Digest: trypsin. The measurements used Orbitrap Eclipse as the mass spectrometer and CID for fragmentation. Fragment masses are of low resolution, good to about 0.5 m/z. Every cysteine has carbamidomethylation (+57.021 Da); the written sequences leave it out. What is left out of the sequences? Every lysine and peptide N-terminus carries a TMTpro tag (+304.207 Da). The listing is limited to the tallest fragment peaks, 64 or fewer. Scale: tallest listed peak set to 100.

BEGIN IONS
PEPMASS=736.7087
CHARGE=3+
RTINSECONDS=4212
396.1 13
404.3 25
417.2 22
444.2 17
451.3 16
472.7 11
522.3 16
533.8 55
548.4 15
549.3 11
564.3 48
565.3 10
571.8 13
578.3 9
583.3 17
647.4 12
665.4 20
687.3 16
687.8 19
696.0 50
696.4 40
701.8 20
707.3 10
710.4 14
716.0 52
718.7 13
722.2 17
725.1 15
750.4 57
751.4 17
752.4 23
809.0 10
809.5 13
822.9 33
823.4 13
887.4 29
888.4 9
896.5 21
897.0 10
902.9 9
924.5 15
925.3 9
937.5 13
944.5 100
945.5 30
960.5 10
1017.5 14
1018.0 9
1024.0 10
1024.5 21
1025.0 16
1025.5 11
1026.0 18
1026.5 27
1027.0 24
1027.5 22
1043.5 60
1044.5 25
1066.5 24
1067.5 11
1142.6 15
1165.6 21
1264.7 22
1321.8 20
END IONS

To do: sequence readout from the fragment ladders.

The precursor is at m/z 736.7087, its charge is 3+, and its neutral mass is 2207.104 Da.

From the C-terminus, the y series, with water plus one proton (19.018) as its origin:
y? 417.2: +398.2 = residues left unassigned
y? 564.3: +147.1 = F
y? 750.4: +186.1 = W
y? 887.4: +137.0 = H
y? 944.5: +57.1 = G
y? 1043.5: +99.0 = V
y? 1142.6: +99.1 = V
From the last y ion up to MH+: 1065.5 = residues left unassigned

b ladder as read from the N-terminus, with a proton (1.007) as the base:
b1 404.3: +403.3 = V with the terminal +304.21
b3 578.3: +174.0 = perhaps S + S
b4 665.4: +87.1 = S
b5 752.4: +87.0 = S
b6 809.5: +57.1 = G
b7 937.5: +128.0 = Q
b8 1066.5: +129.0 = E
b9 1165.6: +99.1 = V
b10 1264.7: +99.1 = V
b11 1321.8: +57.1 = G

That gives V<gap 174.0>SSGQEVVGHWF<gap 398.2>; these steps do not settle the rest.

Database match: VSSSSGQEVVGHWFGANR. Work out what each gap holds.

Gap 174.0 -> SS (174.064)
Gap 398.2 -> GANR (398.203)
The peptide's calculated mass is 2207.104 Da.

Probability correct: 0.99
What each peak is:
404.3  b1
417.2  y4
444.2  y7^2
472.7  y8^2
522.3  y9^2
533.8  b8^2
564.3  y5
565.3  y5 M+1
571.8  y10^2
578.3  b3
583.3  b9^2
665.4  b4
750.4  y6
751.4  y6 M+1
752.4  b5
809.5  b6
822.9  b13^2
887.4  y7
888.4  y7 M+1
896.5  b14^2
902.9  y17^2
937.5  b7
944.5  y8
945.5  y8 M+1
960.5  b16^2
1017.5  b17^2
1026.5  y9-NH3
1043.5  y9
1044.5  y9 M+1
1066.5  b8
1067.5  b8 M+1
1142.6  y10
1165.6  b9
1264.7  b10
1321.8  b11